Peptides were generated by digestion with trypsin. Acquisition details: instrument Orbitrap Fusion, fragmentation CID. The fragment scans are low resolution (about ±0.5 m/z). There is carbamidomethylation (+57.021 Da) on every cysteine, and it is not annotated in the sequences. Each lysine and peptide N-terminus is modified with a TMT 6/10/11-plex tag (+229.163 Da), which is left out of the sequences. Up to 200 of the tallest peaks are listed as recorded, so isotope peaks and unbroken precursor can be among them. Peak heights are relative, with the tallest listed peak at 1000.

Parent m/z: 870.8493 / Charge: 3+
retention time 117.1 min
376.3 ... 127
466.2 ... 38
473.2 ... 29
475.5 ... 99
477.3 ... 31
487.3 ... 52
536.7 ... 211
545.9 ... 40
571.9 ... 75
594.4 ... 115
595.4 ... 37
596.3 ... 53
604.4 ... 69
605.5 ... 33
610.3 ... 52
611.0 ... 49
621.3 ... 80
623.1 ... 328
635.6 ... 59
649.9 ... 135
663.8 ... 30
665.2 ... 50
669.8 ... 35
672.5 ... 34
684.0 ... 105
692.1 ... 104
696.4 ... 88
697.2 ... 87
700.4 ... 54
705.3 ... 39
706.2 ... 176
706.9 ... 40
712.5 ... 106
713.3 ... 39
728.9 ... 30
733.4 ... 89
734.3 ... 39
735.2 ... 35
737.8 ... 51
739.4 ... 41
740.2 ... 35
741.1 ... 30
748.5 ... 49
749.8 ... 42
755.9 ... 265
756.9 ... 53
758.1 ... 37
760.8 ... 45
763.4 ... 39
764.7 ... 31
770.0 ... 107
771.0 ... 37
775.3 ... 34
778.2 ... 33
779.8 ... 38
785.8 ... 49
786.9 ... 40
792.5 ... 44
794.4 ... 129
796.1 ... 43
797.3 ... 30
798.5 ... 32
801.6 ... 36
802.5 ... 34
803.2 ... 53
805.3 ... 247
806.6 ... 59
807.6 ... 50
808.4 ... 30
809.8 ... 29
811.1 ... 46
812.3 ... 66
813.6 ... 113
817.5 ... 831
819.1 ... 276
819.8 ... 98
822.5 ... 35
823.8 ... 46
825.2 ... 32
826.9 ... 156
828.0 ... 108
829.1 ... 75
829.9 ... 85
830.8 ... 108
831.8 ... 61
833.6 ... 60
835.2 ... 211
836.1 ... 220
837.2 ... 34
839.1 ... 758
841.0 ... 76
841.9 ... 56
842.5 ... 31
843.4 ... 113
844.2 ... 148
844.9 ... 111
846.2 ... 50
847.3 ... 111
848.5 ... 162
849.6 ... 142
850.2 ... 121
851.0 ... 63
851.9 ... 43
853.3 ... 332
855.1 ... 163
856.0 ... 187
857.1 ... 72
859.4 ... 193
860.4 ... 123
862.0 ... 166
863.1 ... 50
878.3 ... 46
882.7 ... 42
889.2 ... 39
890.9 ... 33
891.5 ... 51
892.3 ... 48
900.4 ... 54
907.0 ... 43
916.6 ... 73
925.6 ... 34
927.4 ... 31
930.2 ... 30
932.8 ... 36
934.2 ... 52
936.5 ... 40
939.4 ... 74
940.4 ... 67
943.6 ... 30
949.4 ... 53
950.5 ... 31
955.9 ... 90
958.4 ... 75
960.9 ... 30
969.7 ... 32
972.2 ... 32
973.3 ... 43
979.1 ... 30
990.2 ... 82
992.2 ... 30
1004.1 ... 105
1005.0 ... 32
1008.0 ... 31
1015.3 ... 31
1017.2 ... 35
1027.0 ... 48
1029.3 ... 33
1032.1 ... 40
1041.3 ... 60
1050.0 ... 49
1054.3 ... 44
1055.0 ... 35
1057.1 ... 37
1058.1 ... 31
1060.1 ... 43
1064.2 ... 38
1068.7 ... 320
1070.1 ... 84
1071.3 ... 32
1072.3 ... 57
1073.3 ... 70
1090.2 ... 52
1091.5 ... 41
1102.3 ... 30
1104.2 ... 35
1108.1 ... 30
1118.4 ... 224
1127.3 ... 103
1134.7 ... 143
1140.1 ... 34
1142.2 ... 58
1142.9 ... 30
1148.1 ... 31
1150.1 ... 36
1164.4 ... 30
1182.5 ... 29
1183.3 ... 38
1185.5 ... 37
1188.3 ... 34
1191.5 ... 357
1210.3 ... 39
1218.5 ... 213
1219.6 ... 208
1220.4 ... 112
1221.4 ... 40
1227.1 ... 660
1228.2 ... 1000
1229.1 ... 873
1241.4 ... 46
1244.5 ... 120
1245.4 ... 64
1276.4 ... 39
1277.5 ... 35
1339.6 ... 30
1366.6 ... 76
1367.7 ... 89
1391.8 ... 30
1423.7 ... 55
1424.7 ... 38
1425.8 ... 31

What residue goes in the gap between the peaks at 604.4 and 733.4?
Difference 129.0, in line with glutamate (E) (residue mass 129.0).

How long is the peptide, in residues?
Its length is 14 residues.

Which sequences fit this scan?
#1 LKEENFFGPKEEVK [0.99]

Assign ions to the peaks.
y1: 376.3
y2: 475.5
y3: 604.4
y4: 733.4
y6 2+: 594.4
y7 2+: 623.1
y8: 1391.8
y8 2+: 696.4
y9 2+: 770.0
y10 2+: 826.9
y12 2+: 955.9
y13 2+: 1134.7
b7 2+: 684.0
b8 2+: 712.5
b11 2+: 1004.1
b12 2+: 1068.7
b13 2+: 1118.4
y3 isotope: 605.5
y4 isotope: 734.3